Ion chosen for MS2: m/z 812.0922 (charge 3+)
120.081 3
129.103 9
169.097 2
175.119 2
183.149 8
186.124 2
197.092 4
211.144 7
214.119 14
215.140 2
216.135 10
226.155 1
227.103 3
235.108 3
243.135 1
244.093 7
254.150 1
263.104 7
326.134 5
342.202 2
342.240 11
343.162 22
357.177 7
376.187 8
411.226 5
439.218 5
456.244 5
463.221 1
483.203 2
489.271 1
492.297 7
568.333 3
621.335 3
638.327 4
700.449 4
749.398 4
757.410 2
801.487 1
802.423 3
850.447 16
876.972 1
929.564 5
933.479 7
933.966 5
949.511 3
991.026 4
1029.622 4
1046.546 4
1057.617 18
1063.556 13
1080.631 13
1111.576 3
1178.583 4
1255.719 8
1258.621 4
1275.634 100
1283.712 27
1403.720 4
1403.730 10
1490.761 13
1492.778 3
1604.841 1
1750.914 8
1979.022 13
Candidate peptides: {"VNELIDFLSKPDNVTQEGIFR": 0.99}
Mods: none; Molecular formula: C109H172N28O35; Calculated mass: 2433.2540 Da; Mass error: +0.3 ppm; Matched intensity: 68%; Cleavages seen: 17 of 20; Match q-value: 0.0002; Precursor neutral mass: 2433.255 Da
Explained peaks: 175.119 y1, 492.297 y4, 621.335 y5, 749.398 y6, 850.447 y7, 949.511 y8, 1063.556 y9, 1178.583 y10, 1275.634 y11, 638.327 y11(2+), 1403.730 y12, 1490.761 y13, 802.423 y14(2+), 1750.914 y15, 933.479 y16(2+), 1979.022 y17, 1046.546 y18(2+), 214.119 b2, 343.162 b3, 456.244 b4, 1258.621 y11-NH3, 197.092 b2-NH3, 326.134 b3-NH3, 439.218 b4-NH3, 186.124 a2, 215.140 int EL-CO, 216.135 int SK, 226.155 int KP, 235.108 int DF-CO, 243.135 int EL, 244.093 int NE, 263.104 int DF, 342.202 int LID, 357.177 int NEL, 376.187 int IDF, 463.221 int DFLS, 489.271 int LIDF, 120.081 imm F

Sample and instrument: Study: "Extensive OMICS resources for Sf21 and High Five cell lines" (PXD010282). The study covers Spodoptera frugiperda and Trichoplusia ni. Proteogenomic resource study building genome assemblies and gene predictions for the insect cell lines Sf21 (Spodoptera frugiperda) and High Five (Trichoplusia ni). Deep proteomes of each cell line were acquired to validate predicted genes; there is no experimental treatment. Sample details: strain: High Five; material: cells; extract: tryptic peptides, high pH reversed-phase prefractionated; method: MaxQuant Andromeda peak list, HCD FTMS. The proteins underwent trypsin digestion. Peaks come from MaxQuant's processed lists, in which most multiply charged fragments are given as 1+.